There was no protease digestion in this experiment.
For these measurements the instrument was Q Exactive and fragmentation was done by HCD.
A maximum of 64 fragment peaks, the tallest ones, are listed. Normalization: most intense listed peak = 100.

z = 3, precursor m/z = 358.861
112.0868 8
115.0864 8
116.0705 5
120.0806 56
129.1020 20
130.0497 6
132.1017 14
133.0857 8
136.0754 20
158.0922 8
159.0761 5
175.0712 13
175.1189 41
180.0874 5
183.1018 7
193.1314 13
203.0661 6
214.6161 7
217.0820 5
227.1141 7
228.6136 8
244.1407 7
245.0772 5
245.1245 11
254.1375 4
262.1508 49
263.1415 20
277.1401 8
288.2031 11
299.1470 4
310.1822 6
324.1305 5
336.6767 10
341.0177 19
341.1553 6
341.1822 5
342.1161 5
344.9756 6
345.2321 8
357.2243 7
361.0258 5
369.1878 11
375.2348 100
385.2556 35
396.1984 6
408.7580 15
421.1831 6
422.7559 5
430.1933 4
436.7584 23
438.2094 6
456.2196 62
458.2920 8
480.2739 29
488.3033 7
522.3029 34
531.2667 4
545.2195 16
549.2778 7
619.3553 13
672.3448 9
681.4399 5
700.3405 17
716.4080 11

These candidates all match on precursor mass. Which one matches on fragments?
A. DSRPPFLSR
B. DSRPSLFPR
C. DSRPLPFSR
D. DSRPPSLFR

The answer is A. How many b and y ions match? 15 for A, 10 for B, 11 for C and 12 for D.

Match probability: 99%
Fragment matches: immonium R-NH3 (112.0868) | immonium F (120.0806) | y1-NH3 (158.0922) | a2 (175.0712) | y1 (175.1189) | b3(2+) (180.0874) | b2 (203.0661) | b4(2+) (228.6136) | y2-H2O (244.1407) | y2-NH3 (245.1245) | y2 (262.1508) | b5(2+) (277.1401) | y5(2+) (310.1822) | b3-H2O (341.1553) | y3-H2O (357.2243) | y3 (375.2348) | y7(2+) (436.7584) | b4-H2O (438.2094) | b4 (456.2196) | y8(2+) (480.2739) | y4 (522.3029) | y5 (619.3553) | a6 (672.3448) | b6 (700.3405) | y6 (716.4080)